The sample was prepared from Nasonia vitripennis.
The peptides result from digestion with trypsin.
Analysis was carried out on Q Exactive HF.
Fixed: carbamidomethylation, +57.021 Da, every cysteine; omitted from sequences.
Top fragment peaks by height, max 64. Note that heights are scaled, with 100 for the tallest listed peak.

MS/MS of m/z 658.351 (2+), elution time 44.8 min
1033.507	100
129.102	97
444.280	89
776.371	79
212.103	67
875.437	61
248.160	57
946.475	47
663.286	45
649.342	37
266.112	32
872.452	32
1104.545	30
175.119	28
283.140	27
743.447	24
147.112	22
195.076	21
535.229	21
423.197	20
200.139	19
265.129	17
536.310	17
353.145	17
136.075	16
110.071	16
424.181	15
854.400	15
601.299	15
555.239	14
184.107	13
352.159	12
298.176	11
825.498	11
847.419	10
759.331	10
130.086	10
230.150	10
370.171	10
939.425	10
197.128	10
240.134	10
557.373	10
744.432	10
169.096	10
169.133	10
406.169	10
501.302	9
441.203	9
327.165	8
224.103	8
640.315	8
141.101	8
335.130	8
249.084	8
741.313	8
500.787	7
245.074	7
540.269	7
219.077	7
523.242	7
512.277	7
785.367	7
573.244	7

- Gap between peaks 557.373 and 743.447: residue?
  Gap 186.074: tryptophan (W), residue mass 186.079.

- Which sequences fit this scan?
  EDAKEWIPVTK (confidence 99%)

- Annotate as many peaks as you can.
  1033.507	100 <unassigned>
129.102	97 <y1-H2O>
444.280	89 <y4>
776.371	79 <unassigned>
212.103	67 <unassigned>
875.437	61 <unassigned>
248.160	57 <y2>
946.475	47 <unassigned>
663.286	45 <unassigned>
649.342	37 <parent-H2O++>
266.112	32 <unassigned>
872.452	32 <unassigned>
1104.545	30 <unassigned>
175.119	28 <unassigned>
283.140	27 <unassigned>
743.447	24 <y6>
147.112	22 <y1>
195.076	21 <unassigned>
535.229	21 <unassigned>
423.197	20 <unassigned>
200.139	19 <unassigned>
265.129	17 <unassigned>
536.310	17 <y9++>
353.145	17 <unassigned>
136.075	16 <unassigned>
110.071	16 <unassigned>
424.181	15 <unassigned>
854.400	15 <b7-H2O>
601.299	15 <unassigned>
555.239	14 <b5-H2O>
184.107	13 <unassigned>
352.159	12 <unassigned>
298.176	11 <int PVT>
825.498	11 <unassigned>
847.419	10 <unassigned>
759.331	10 <b6>
130.086	10 <y1-NH3>
230.150	10 <y2-H2O>
370.171	10 <unassigned>
939.425	10 <unassigned>
197.128	10 <unassigned>
240.134	10 <unassigned>
557.373	10 <y5>
744.432	10 <unassigned>
169.096	10 <unassigned>
169.133	10 <unassigned>
406.169	10 <unassigned>
501.302	9 <unassigned>
441.203	9 <unassigned>
327.165	8 <unassigned>
224.103	8 <unassigned>
640.315	8 <unassigned>
141.101	8 <unassigned>
335.130	8 <unassigned>
249.084	8 <unassigned>
741.313	8 <b6-H2O>
500.787	7 <y8++>
245.074	7 <b2>
540.269	7 <unassigned>
219.077	7 <unassigned>
523.242	7 <unassigned>
512.277	7 <unassigned>
785.367	7 <unassigned>
573.244	7 <b5>

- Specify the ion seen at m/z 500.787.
  The ion y8++ gives the peak at m/z 500.787; it corresponds to the last 8 residues (KEWIPVTK), charge 2+.